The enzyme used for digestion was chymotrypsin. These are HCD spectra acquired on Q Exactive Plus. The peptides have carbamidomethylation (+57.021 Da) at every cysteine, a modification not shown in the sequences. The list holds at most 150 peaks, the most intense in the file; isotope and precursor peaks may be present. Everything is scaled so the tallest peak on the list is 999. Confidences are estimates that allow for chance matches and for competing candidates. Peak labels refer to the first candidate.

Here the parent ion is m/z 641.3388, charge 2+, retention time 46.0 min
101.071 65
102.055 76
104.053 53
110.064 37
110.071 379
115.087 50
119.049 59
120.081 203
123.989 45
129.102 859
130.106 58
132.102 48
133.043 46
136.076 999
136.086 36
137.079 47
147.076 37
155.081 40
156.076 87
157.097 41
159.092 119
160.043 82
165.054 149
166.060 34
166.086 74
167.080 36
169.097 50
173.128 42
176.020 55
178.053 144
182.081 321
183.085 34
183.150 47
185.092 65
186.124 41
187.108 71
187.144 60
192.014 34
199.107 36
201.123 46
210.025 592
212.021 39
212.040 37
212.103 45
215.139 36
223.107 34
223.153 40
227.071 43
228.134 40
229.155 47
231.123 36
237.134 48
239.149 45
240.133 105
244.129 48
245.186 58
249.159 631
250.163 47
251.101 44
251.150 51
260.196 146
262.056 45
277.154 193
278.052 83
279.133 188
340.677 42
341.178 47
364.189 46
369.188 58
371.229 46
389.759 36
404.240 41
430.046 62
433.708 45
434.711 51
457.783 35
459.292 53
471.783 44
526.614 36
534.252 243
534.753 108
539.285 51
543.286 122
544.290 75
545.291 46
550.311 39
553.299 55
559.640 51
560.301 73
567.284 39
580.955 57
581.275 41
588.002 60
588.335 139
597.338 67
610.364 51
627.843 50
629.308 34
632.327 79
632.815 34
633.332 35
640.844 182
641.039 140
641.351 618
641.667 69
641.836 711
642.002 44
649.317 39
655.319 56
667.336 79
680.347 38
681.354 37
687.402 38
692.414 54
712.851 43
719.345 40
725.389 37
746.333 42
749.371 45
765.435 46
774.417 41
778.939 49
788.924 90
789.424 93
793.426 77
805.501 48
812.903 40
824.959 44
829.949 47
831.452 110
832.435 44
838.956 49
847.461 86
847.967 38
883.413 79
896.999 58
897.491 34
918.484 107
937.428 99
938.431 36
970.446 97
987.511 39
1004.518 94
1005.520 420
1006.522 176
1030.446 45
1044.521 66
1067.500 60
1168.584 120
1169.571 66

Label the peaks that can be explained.
y1 +L 132.102; y2 +K 260.196; y4 +AQ 459.292; y5 +E 588.335; y6 +V 687.402; y8 +GS 831.452; y9 +S 918.484; y10 +S 1005.520; y11 +Y 1168.584; b2 +IY 277.154; b3 +S 364.189; y3-NH3 371.229; y10-H2O 987.511; b11-NH3²⁺ 567.284; a2 249.159; p-H2O²⁺ 632.327; int. GSV 244.129; imm(Q) 101.071; imm(E) 102.055; imm(Y) 136.076; imm(Y) 13C 137.079; a2 13C 250.163; y10 13C 1006.522

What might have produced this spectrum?
IYSSGSVEAQKL
Match confidence: very high

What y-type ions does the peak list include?
y1, y2, y4, y5, y6, y8, y9, y10 and y11.

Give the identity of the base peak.
m/z 136.076 = imm(Y); the immonium ion of tyrosine.

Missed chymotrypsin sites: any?
1 found, after Y2.

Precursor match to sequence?
By calculation the m/z is 641.3379, which means an error of +1.4 ppm.